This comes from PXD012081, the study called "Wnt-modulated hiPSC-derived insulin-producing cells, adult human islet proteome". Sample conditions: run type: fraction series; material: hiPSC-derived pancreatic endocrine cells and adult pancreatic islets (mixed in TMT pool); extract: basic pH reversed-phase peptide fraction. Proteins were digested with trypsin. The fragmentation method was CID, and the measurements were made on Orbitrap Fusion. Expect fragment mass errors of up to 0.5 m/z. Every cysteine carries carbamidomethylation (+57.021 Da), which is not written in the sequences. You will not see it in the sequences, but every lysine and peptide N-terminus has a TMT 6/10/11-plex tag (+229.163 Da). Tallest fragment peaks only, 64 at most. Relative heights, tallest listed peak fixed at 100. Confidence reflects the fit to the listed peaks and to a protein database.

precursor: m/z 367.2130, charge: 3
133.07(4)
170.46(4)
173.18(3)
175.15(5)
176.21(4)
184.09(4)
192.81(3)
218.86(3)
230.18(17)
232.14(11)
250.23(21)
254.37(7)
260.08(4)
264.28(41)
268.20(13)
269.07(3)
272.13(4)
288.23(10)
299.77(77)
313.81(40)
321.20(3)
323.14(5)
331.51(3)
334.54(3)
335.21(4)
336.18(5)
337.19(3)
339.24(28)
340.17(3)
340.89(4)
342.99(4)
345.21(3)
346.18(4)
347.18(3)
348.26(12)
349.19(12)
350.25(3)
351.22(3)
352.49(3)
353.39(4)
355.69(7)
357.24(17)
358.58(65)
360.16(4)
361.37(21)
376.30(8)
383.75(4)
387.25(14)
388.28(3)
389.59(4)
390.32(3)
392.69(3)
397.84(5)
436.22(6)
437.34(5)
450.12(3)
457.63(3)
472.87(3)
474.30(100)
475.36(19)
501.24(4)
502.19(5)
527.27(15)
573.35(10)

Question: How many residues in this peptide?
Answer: The peptide has 7 residues.

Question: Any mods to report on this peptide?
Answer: Modifications to report: none.

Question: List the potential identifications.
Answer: HCVSVLR (confidence 0.99)

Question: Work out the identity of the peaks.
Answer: 474.30 y4; 264.28 b2++; 313.81 b3++; 339.24 a1; 361.37 p-H2O+++; 475.36 y4 M+1; 357.24 b4++; 527.27 b2; 387.25 y3; 348.26 b4-H2O++; 288.23 y2; 573.35 y5; 175.15 y1; 388.28 y3 M+1

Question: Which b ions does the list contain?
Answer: b2, b3 and b4.

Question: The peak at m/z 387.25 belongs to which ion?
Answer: mz=387.25; ion=y3; description=the last 3 residues (VLR), charge 1+